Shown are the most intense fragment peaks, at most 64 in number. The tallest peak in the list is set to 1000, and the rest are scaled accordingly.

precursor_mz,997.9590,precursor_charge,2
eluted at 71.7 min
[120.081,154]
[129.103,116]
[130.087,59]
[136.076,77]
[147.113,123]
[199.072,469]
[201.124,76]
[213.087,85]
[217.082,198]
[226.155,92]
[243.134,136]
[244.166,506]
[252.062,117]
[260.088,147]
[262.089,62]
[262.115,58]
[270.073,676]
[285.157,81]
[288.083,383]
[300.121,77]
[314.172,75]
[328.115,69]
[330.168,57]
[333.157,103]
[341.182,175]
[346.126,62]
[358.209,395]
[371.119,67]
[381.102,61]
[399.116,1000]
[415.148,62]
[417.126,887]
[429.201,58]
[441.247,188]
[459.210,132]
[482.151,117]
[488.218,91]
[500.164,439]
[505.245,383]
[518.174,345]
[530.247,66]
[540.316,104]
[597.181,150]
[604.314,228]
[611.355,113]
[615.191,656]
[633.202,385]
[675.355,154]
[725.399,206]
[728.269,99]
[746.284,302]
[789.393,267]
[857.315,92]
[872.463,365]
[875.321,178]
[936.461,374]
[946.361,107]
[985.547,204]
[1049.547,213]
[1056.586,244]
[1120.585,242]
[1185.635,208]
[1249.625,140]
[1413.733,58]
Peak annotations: y1 +K = 147.113; y2 +P = 244.166; y3 +N = 358.209; y4 +M[+15.9949] = 505.245; y5 +V = 604.314; y6 +A = 675.355; y7 +N = 789.393; y8 +F = 936.461; y9 +L = 1049.547; y10 +A = 1120.585; y11 +E = 1249.625; b3 +[+27.9949]-GDS = 288.083; b4 +E = 417.126; b5 +T = 518.174; b6 +D = 633.202; b7 +L = 746.284; b8 +E = 875.321; b9 +A = 946.361; y1-H2O = 129.103; y1-NH3 = 130.087; y2-H2O = 226.155; y3-NH3 = 341.182; y4-CH4SO = 441.247; y4-NH3 = 488.218; y5-CH4SO = 540.316; y6-CH4SO = 611.355; y7-CH4SO = 725.399; y8-CH4SO = 872.463; y9-CH4SO = 985.547; y10-CH4SO = 1056.586; y11-CH4SO = 1185.635; y13-CH4SO = 1413.733; b3-H2O = 270.073; b4-H2O = 399.116; b5-H2O = 500.164; b6-H2O = 615.191; b7-H2O = 728.269; b8-H2O = 857.315; a3 = 260.088; internal SE-H2O = 199.072; internal SE = 217.082; internal LE = 243.134; internal NAV = 285.157; internal LEA = 314.172; internal ETD-H2O = 328.115; internal TDL = 330.168; internal FNA = 333.157; internal ETD = 346.126; internal DLEA = 429.201; internal ETDL = 459.210; imm. F = 120.081
Best match: [+27.9949]-GDSETDLEALFNAVM[+15.9949]NPK
Conf.: 90%
Competing matches: -
Modifications: formylation on the N-terminus and oxidation on M15 | Chemical formula: C84H131N21O33S | Precursor error: +4.8 ppm | Intensity explained: 92% | Backbone bonds with an ion: 15 of 17 | Protein: Transcriptional coactivator YAP1 (YAP1, P46937) | Position in protein: 59-76 | Observed mass: 1993.903 Da | Order taken from the database: G1-S3

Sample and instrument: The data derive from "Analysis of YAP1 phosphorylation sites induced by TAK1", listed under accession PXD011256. Sample from Homo sapiens. The study maps YAP residues phosphorylated by the kinase TAK1. Flag-tagged YAP was immunoprecipitated from HEK293T cells co-transfected with HA-tagged wild-type TAK1 or a kinase-dead TAK1 mutant, and its phosphorylation sites were compared by LC-MS/MS. Recorded for this sample: strain: HEK293T; material: cells; genotype: Flag-YAP with HA-TAK1 kinase-dead overexpression; extract: anti-Flag immunoprecipitate (YAP). Digestion: trypsin. Instrument used: LTQ Orbitrap Elite. Fragmentation used: HCD.